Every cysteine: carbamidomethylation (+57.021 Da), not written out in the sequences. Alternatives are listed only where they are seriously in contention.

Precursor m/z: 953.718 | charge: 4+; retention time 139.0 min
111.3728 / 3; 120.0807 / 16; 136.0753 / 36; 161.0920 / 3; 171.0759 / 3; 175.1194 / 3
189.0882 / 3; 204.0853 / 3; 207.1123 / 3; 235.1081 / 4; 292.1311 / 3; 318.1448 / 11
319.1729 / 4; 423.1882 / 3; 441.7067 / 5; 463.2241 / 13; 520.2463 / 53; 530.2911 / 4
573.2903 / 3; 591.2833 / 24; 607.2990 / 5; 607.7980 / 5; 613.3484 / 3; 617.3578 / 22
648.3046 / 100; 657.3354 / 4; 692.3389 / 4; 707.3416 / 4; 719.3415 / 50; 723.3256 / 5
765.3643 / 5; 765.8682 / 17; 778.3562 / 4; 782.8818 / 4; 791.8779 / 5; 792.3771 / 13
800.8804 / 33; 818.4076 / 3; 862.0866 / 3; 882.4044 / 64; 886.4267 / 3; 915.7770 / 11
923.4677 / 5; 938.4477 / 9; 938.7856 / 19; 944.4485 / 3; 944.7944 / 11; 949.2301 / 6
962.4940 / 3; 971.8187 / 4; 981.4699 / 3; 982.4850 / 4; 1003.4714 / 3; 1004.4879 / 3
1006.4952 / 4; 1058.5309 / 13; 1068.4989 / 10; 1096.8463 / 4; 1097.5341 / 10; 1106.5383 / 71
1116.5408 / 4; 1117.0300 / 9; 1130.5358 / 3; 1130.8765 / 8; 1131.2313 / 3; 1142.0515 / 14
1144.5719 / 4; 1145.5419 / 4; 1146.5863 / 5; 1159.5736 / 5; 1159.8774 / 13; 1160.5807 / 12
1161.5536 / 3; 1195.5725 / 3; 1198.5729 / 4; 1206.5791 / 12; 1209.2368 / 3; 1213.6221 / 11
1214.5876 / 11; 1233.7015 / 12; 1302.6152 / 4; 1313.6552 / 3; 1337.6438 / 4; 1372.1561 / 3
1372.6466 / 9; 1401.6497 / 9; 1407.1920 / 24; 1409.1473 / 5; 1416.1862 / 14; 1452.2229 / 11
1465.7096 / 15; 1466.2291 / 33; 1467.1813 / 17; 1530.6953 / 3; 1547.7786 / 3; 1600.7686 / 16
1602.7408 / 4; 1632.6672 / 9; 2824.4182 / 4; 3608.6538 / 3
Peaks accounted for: 175.1194 (y1), 319.1729 (y3), 463.2241 (y5), 520.2463 (y6), 591.2833 (y7), 648.3046 (y8), 719.3415 (y9), 882.4044 (y10), 441.7067 (y10^2+), 981.4699 (y11), 1068.4989 (y12), 1106.5383 (y24^2+), 1142.0515 (y25^2+), 1058.5309 (y33^3+), 1130.5358 (y35^3+), 1159.5736 (y36^3+), 189.0882 (b2), 423.1882 (b4), 1302.6152 (b12), 1401.6497 (b13), 765.3643 (b14^2+), 1600.7686 (b15), 800.8804 (b15^2+), 1116.5408 (b21^2+), 1214.5876 (b23^2+), 1372.6466 (b27^2+), 1416.1862 (b28^2+), 944.4485 (b28^3+), 1465.7096 (b29^2+), 1097.5341 (y24-H2O^2+), 171.0759 (b2-H2O), 318.1448 (b3-H2O), 692.3389 (b13-H2O^2+), 791.8779 (b15-H2O^2+), 792.3771 (b15-NH3^2+), 1407.1920 (b28-H2O^2+), 1602.7408 (b32-NH3^2+), 161.0920 (a2), 207.1123 (FS-CO internal), 235.1081 (FS internal), 292.1311 (YGA internal), 120.0807 (Imm-F), 136.0753 (Imm-Y), 1130.8765 (y35^3+ isotope)
Best match: STFSTN[+0.9840]YRSLGSVQAPSYGARPVSSAASVYAGAGGSGSR
Conf.: tentative
Other possibilities: STFSTNYRSLGSVQ[+0.9840]APSYGARPVSSAASVYAGAGGSGSR (tentative)
The peaks do not settle the modification site.
Protein: Keratin, type I cytoskeletal 18 (KRT18, P05783); Protein positions: 7-45; Protein's organism: Homo sapiens

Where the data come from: Species sampled: Homo sapiens. The sample: material: prostate tissue (FFPE radical prostatectomy); extract: whole cell protein extract, SAX fractionated; method: Super-SILAC spike-in reference, Q Exactive. The peptides come from proteins digested with trypsin. Which fragmentation method? HCD.